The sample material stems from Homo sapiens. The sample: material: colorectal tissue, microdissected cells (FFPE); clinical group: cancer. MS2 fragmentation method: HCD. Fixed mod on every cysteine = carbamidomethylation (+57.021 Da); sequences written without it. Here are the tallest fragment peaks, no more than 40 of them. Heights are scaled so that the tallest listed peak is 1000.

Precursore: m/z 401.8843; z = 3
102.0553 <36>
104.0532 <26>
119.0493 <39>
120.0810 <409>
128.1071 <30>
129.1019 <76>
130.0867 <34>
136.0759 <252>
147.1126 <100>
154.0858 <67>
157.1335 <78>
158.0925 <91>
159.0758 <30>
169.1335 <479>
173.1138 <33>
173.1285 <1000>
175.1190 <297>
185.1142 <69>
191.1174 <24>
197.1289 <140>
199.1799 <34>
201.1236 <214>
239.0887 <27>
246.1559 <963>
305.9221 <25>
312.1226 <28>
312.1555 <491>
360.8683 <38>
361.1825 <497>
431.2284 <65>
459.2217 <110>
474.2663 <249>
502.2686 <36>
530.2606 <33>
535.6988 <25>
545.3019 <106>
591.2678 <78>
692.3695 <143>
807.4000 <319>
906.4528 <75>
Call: SLPVDFAIDAR (confidence 99%)
Modified residues: none
Chemical formula: C54H86N14O17
Calculated monoisotopic mass: 1202.6295 Da
Precursor error: +1.3 ppm
Matched intensity: 81%
From protein: Filamin-B (FLNB, O75369)
Location: 1535-1545
Species: Homo sapiens
Labelled peaks: F immonium at 120.0810, y1-NH3 at 158.0925, internal-PV-CO at 169.1335, a2 at 173.1285, y1 at 175.1190, internal-PV at 197.1289, b2 at 201.1236, y2 at 246.1559, internal-PVD at 312.1555, y3 at 361.1825, internal-PVDF at 459.2217, y4 at 474.2663, y9++ at 502.2686, internal-PVDFA at 530.2606, y5 at 545.3019, y6 at 692.3695, y7 at 807.4000